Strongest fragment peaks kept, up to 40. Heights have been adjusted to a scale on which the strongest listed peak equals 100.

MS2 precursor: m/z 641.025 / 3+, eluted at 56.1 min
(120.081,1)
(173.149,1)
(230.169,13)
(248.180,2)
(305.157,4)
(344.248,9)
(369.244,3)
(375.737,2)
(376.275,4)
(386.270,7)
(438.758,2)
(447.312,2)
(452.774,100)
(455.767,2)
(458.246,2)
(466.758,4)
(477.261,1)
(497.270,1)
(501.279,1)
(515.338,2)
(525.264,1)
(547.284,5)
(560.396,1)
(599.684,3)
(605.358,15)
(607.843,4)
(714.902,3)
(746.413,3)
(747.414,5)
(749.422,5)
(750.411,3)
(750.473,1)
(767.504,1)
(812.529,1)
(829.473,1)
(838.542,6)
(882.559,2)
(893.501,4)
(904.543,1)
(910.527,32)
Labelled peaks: no ion series assigned
Best hit: unidentified

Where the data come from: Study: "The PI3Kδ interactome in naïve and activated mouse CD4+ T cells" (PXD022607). The origin of the sample is Mus musculus. Proteins were subjected to digestion with trypsin. Spectra were recorded on Q Exactive Plus using HCD fragmentation.